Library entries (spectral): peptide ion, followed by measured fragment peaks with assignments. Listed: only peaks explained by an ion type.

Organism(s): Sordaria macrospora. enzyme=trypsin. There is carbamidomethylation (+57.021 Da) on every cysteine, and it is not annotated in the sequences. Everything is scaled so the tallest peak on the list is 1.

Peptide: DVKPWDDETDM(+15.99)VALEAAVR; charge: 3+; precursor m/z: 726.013
175.119 0.10 [y1]
187.108 0.14 [a2]
215.102 0.03 [b2]
243.134 0.02 [int(LE)]
263.071 0.06 [int(DM(+15.99))]
274.187 0.04 [y2]
284.139 0.02 [int(PW)]
345.223 0.07 [y3]
364.116 0.02 [int(TDM(+15.99))]
399.165 0.04 [int(PWD)]
416.261 0.23 [y4]
514.191 0.06 [int(PWDD)]
545.303 0.36 [y5]
643.231 0.05 [int(PWDDE)]
658.389 0.57 [y6]
729.426 1.00 [y7]
741.355 0.02 [b6]
828.496 0.24 [y8]
856.380 0.02 [b7]
975.529 0.02 [y9]
985.420 0.04 [b8]
1026.553 0.02 [y10-CH4SO]
1086.462 0.04 [b9]
1201.483 0.06 [b10]
1348.518 0.05 [b11]
Confidence: confident

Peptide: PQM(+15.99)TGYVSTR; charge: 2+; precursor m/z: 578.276
84.045 0.08 [imm(Q-NH3)]
101.071 0.09 [imm(Q)]
136.075 0.08 [imm(Y)]
175.118 0.13 [y1]
198.124 0.28 [a2]
226.118 0.83 [b2]
249.090 0.02 [int(M(+15.99)T)]
276.167 0.03 [y2]
309.155 0.05 [b3-CH4SO]
346.174 0.03 [y3-NH3]
363.197 0.32 [y3]
373.154 0.19 [b3]
456.187 0.03 [b4-H2O]
462.268 0.23 [y4]
520.744 0.29 [y9-H2O++]
529.746 0.03 [y9++]
569.273 0.11 [p-H2O++]
569.760 0.05 [p-NH3++]
625.328 0.16 [y5]
682.352 0.45 [y6]
765.380 0.05 [y7-H2O]
783.400 0.74 [y7]
866.436 1.00 [y8-CH4SO]
930.434 0.58 [y8]
994.488 0.15 [y9-CH4SO]
1041.453 0.04 [y9-NH3]
1058.483 0.14 [y9]
Confidence: confident

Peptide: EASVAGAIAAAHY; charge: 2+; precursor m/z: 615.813
86.096 1.00 [imm(L/I)]
102.055 0.18 [a1]
110.072 0.19 [imm(H)]
136.076 0.24 [imm(Y)]
157.134 0.11 [int(AI-CO)]
159.113 0.20 [int(SV-CO)]
173.092 0.27 [a2]
183.077 0.21 [b2-H2O]
185.129 0.20 [int(AI)]
187.108 0.12 [int(SV)]
201.088 0.25 [b2]
240.135 0.13 [int(ASV-H2O)]
258.145 0.12 [int(ASV)]
270.109 0.40 [b3-H2O]
288.119 0.18 [b3]
319.140 0.67 [y2]
323.172 0.21 [y6++]
369.176 0.26 [b4-H2O]
390.177 0.20 [y3]
440.212 0.12 [b5-H2O]
461.216 0.18 [y4]
497.235 0.11 [b6-H2O]
532.253 0.33 [y5]
645.339 0.19 [y6]
773.393 0.66 [y8]
844.428 0.76 [y9]
Confidence: confident

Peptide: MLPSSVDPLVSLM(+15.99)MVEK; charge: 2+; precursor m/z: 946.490
147.112 0.04 [y1]
157.097 0.09 [int(PS-CO)]
167.081 0.05 [int(PS-H2O)]
183.150 0.13 [int(LP-CO)]
185.091 0.16 [int(PS)]
201.124 0.05 [int(SL)]
211.144 0.11 [int(LP)]
217.137 0.27 [a2]
229.117 0.03 [int(VE)]
245.131 0.08 [b2]
254.114 0.20 [int(PSS-H2O)]
258.143 0.04 [y2-H2O]
272.124 0.13 [int(PSS)]
371.190 0.07 [int(PSSV)]
389.167 0.05 [int(SSVD)]
486.219 0.65 [int(PSSVD)]
506.265 0.05 [y4]
597.302 0.06 [b6-H2O]
653.295 0.07 [y5]
702.387 0.04 [y6-CH4SO]
766.375 0.06 [y6]
789.418 0.13 [y7-CH4SO]
792.418 0.03 [y15-CH4SO++]
824.418 0.24 [y15++]
853.419 0.35 [y7]
888.487 0.04 [y8-CH4SO]
952.486 0.17 [y8]
1098.626 0.47 [y10-CH4SO]
1162.626 1.00 [y10]
1213.653 0.19 [y11-CH4SO]
1277.650 0.44 [y11]
1376.699 0.11 [y12]
1463.735 0.13 [y13]
1550.756 0.10 [y14]
1583.829 0.10 [y15-CH4SO]
Confidence: probable

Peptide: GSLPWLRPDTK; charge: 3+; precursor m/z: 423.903
117.066 0.12 [a2]
127.050 0.05 [b2-H2O]
129.102 0.25 [y1-H2O]
130.086 0.10 [y1-NH3]
145.061 0.12 [b2]
147.112 0.20 [y1]
159.091 0.15 [imm(W)]
173.128 0.12 [int(SL-CO)]
201.123 0.03 [int(SL)]
230.150 0.10 [a3]
240.133 0.18 [b3-H2O]
248.160 0.69 [y2]
256.144 0.19 [int(PW-CO)]
270.191 0.01 [int(LR)]
284.139 0.19 [int(PW)]
338.189 0.11 [y8+++]
365.216 0.01 [y6++]
397.219 0.02 [b7-NH3++]
456.272 0.02 [int(WLR)]
458.253 0.12 [y7++]
460.239 0.06 [y4]
482.272 0.08 [int(LRPD)]
553.323 0.09 [int(PWLR)]
563.327 0.03 [y9++]
616.337 0.09 [y5]
711.411 0.06 [y6-H2O]
712.399 0.02 [y6-NH3]
729.422 0.51 [y6]
765.401 1.00 [int(PWLRPD)]
897.490 0.07 [y7-H2O]
915.497 0.52 [y7]
994.542 0.08 [y8-H2O]
1012.546 0.94 [y8]
Confidence: confident